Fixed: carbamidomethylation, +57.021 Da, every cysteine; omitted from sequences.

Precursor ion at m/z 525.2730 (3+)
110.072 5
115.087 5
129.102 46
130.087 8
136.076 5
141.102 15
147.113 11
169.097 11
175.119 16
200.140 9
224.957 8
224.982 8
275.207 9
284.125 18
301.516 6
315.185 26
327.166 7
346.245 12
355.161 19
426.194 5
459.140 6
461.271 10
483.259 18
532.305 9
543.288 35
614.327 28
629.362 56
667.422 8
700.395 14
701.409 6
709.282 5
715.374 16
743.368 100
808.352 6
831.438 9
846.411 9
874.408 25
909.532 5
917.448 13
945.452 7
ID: RLTGN(+0.98)AEMAPADAKK
Confidence in the match: strong, 95%
Also possible: n/a
PTMs: deamidation on N5
Elemental formula: C65H112N20O23S
Error: +2.7 ppm
Share of listed intensity explained: 84%
Bond coverage: 10 of 14
Source protein: Large ribosomal subunit protein bL35 (rpmI, A0ABY6I2H5)
Position in protein: 43-57
Measured neutral mass: 1572.797 Da
Fragment matches:
110.072 5 ?
115.087 5 ?
129.102 46 y1-H2O
130.087 8 y1-NH3
136.076 5 ?
141.102 15 internal-AP-CO
147.113 11 y1
169.097 11 internal-AP
175.119 16 ?
200.140 9 internal-AK
224.957 8 ?
224.982 8 ?
275.207 9 y2
284.125 18 internal-PAD
301.516 6 ?
315.185 26 y6 2+
327.166 7 ?
346.245 12 y3
355.161 19 internal-APAD
426.194 5 ?
459.140 6 ?
461.271 10 y4
483.259 18 internal-PADAK
532.305 9 y5
543.288 35 b5
614.327 28 b6
629.362 56 y6
667.422 8 ?
700.395 14 y7
701.409 6 ?
709.282 5 ?
715.374 16 a7
743.368 100 b7
808.352 6 ?
831.438 9 y8
846.411 9 a8
874.408 25 b8
909.532 5 ?
917.448 13 a9
945.452 7 b9

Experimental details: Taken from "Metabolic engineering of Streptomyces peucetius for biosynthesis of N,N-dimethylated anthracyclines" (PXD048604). The sample was obtained from Streptomyces peucetius subsp. caesius. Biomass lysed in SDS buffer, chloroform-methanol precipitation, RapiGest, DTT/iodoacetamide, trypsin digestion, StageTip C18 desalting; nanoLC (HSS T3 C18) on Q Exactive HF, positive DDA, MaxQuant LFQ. Proteins were cut into peptides with trypsin. Tandem mass spectra were obtained on Q Exactive HF by means of HCD fragmentation.